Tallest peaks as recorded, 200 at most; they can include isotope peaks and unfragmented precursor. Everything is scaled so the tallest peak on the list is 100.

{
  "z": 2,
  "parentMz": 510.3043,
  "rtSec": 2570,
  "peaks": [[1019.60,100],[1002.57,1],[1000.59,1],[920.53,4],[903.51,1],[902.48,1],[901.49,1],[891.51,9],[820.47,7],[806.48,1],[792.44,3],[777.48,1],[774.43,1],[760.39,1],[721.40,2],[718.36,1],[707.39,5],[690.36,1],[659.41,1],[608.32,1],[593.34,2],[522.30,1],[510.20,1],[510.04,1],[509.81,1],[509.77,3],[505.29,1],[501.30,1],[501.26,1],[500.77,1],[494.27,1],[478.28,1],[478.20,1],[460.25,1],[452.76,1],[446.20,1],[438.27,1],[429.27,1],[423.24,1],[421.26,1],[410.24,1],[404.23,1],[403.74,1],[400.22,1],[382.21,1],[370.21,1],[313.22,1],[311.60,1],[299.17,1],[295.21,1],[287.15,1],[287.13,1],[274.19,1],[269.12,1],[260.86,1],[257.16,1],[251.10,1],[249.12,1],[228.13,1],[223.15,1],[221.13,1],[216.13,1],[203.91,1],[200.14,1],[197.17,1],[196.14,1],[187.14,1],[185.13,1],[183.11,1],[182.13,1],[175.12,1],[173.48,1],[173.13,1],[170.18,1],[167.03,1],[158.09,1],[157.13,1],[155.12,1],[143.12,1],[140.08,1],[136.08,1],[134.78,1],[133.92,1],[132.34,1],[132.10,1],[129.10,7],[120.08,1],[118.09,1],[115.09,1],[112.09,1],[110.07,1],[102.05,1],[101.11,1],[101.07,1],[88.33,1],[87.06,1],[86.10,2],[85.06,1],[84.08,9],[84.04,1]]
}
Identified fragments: y1 +V (118.09), y2 +R (274.19), y3 +F (421.26), y4 +T (522.30), y5 +A (593.34), y6 +N (707.39), y7 +L (820.47), y8 +A (891.51), b2 +KA (200.14), b3 +L (313.22), y2-17 (257.16), y3-17 (404.23), y4-17 (505.29), y6-17 (690.36), b2-18 (182.13), b2-17 (183.11), b3-18 (295.21), b4-17 (410.24), a1 (101.11), precursor-18(2+) (501.30), precursor (1019.60), imm K-17 (84.08), imm L/I (86.10), imm N (87.06), imm R-17 (112.09), imm F (120.08)
Peptide: KALNATFRV 99%
Mods: none
Monoisotopic mass: 1018.5924 Da
Precursor error: +1.6 ppm
Share of listed intensity explained: 77%
Bonds covered: 8 of 8
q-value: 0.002
Source protein: Sorting nexin-4 (SNX4, O95219)
Protein positions: 205-213
Residues whose order the peaks leave open: none

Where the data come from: The specimen is from Homo sapiens. Recorded for this sample: run type: fraction series; strain: SK-N-MC expressing HLA-A*02:01; material: cells; health: Ewing sarcoma; treatment: untreated; extract: HLA class I peptides (bb7.2 immunoprecipitation); fraction: 9. Digestion enzyme: none used. Spectra were acquired on Orbitrap Fusion.